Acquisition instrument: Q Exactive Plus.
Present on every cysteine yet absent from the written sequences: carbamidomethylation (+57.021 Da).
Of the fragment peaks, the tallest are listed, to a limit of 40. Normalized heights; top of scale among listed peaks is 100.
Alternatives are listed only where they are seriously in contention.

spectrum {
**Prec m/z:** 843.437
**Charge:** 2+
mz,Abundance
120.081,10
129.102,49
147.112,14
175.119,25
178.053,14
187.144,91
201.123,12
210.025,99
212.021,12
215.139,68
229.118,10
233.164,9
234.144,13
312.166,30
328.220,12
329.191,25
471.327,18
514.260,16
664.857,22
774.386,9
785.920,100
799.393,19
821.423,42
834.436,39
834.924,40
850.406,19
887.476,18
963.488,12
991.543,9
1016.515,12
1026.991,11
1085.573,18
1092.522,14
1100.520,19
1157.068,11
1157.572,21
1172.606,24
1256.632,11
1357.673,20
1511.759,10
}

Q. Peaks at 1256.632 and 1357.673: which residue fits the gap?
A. Here the gap is 101.041, a match for threonine (T) with its residue mass of 101.048.

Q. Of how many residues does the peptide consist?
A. It contains 15 residues.

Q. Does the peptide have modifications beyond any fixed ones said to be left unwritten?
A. No, nothing to report.

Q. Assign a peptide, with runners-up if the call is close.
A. DLERGVEICIATPGR
Confidence: 0.99
Competing matches: none found

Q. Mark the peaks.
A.
| m/z | ion |
|---|---|
| 175.12 | y1 |
| 201.12 | a2 |
| 229.12 | b2 |
| 312.17 | y3-17 |
| 329.19 | y3 |
| 514.26 | b4 |
| 664.86 | y12^2+ |
| 774.39 | y7 |
| 785.92 | y14^2+ |
| 799.39 | b7 |
| 834.44 | parent-18^2+ |
| 834.92 | parent-17^2+ |
| 887.48 | y8 |
| 1016.52 | y9 |
| 1172.61 | y11 |
| 1256.63 | b11 |
| 1357.67 | b12 |
| 1511.76 | b14 |

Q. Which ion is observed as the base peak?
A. m/z 785.920 is due to y14^2+, that is, the last 14 residues (LERGVEICIATPGR), charge 2+.

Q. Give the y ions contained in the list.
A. y1, y3, y7, y8, y9, y11, y12 and y14.

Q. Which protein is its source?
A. Probable ATP-dependent RNA helicase DDX5 (Ddx5, Q61656), residues 213 to 227 (other genes whose proteins hold it: 1).